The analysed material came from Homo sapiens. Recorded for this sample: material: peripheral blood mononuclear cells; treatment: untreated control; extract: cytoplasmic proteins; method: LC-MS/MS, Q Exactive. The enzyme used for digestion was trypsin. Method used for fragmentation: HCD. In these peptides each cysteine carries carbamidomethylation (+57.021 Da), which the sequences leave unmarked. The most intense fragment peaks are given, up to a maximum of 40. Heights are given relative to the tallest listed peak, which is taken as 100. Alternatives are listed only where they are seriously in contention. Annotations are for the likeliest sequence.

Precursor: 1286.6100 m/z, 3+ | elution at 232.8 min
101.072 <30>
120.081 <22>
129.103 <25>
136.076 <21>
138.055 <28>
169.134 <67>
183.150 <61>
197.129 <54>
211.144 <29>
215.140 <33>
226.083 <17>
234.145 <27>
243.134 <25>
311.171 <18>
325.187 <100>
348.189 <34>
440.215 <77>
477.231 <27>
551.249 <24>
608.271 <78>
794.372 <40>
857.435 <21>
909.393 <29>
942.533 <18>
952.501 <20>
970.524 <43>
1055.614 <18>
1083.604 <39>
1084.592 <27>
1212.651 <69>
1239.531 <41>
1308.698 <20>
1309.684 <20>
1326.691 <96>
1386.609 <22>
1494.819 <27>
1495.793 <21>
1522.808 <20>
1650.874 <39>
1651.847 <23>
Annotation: y2 234.15, y3 348.19, y4 477.23, y5 608.27, y7 794.37, y8 909.39, y11 1239.53, y12 1386.61, b2 243.13, b7 857.44, b8 970.52, b9 1083.60, b10 1212.65, b11 1326.69, b13 1522.81, b14 1650.87, y1-H2O 129.10, b8-H2O 952.50, a2 215.14, a8 942.53, a9 1055.61, a13 1494.82, int(PV-CO) 169.13, int(PI-CO) 183.15, int(PV) 197.13, int(PI) 211.14, int(NPV) 311.17, int(PVQ) 325.19, int(ENPV) 440.22, Q immonium 101.07, F immonium 120.08, Y immonium 136.08
Best hit: ELETVRELLENPVQPINDMSYFGCLDSVMENSK via the M+1 peak
Assignment confidence: very likely, 85%
Molecular formula: C165H262N42O58S3; Theoretical neutral mass: 3855.8005 Da; Share of listed intensity explained: 88%; Cleavages seen: 16 of 32; Precursor neutral mass: 3856.808 Da (M+1 peak); Order not shown by the fragments: E1-L2, E3-E7, P12-V13, P15-Y21, G23-L25, S27-V28, S32-K33